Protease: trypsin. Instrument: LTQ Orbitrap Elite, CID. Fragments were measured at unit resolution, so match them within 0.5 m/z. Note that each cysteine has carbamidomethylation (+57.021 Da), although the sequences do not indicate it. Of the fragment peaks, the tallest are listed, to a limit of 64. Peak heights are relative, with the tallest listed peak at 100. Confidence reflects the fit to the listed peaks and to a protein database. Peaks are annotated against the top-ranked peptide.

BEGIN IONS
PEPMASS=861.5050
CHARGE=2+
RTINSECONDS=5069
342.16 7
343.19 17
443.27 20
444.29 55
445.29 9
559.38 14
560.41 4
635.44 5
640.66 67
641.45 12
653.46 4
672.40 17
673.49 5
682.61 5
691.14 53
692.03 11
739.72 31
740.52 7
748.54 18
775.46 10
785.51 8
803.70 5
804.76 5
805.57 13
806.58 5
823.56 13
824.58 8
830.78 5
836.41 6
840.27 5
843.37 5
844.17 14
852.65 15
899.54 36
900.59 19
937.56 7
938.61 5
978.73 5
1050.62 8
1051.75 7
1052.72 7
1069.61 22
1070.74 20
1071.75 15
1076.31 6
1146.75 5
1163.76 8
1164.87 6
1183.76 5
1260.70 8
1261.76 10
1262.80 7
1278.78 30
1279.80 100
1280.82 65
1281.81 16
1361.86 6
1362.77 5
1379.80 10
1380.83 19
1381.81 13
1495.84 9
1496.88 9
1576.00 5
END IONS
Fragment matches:
y3 343.19
y4 444.29
y5 559.38
y6 672.40
y7 785.51
y8 899.54
y9 1069.61
y11 1279.80
y11++ 640.66
y12 1380.83
y12++ 691.14
y13 1495.84
y13++ 748.54
b3 342.16
b4 443.27
b6 653.46
b7 823.56
b8 937.56
b9 1050.62
b10 1163.76
b11 1278.78
b12 1379.80
b14 1576.00
b6-H2O 635.44
b10-NH3 1146.75
b11-H2O 1260.70
b12-H2O 1361.86
b11-NH3 or y11-H2O 1261.76
prec-H2O++ 852.65
y4 isotope 445.29
y5 isotope 560.41
y6 isotope 673.49
b7 isotope 824.58
y8 isotope 900.59
b8 isotope 938.61
b10 isotope 1164.87
y11 isotope 1280.82
y12 isotope 1381.81
y13 isotope 1496.88
Top candidate: LLDTPIK[Acetyl]NLLDTPVK
Chance of being right: 99%
Modified residues: acetylation on K7; Formula: C79H136N18O24; Monoisotopic mass: 1720.9975 Da; Precursor mass error: -1.2 ppm; Share of listed intensity explained: 76%; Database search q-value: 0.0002; Protein: Methylcytosine dioxygenase TET2 (TET2, Q6N021); Residues: 1111-1125